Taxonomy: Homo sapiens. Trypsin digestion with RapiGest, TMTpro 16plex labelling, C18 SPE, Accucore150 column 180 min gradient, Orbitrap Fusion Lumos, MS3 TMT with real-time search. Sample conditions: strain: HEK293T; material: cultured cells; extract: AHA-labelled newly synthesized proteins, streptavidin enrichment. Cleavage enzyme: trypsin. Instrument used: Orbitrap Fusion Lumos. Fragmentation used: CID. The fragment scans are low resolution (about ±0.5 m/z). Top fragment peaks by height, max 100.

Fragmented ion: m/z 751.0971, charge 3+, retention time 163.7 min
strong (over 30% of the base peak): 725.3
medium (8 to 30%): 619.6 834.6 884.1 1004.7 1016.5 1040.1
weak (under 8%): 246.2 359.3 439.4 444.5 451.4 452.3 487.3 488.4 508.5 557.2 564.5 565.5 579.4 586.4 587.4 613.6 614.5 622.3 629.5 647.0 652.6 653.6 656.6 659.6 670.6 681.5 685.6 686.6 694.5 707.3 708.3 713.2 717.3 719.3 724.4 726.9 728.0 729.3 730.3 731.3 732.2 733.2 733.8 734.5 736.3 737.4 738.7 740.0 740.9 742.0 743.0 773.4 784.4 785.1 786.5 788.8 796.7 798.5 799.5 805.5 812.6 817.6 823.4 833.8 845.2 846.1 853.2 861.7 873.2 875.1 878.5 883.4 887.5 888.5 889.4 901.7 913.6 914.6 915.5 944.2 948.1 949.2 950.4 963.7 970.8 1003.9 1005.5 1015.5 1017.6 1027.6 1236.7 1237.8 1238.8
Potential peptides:
- [+304.2071]-NSFAYQPLLDLVVQLAR | high, 90%
Mods: a TMTpro tag on the N-terminus
Molecular formula: C98[13C]7H168N24[15N]2O28
Monoisotopic mass: 2250.2697 Da
Error: -0.1 ppm
Intensity explained: 7%
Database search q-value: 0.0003
Source protein: Small subunit processome component 20 homolog (UTP20, O75691)
Position in protein: 100-116
Order not fixed by the main ion series: N1-F3, Y5-Q6, P7-L9, D10-L11, Q14-R17
Explained peaks: b4 724.4 | y5 586.4 | b6 1015.5 | y4 487.3 | y8 913.6 | y6 685.6 | b3 653.6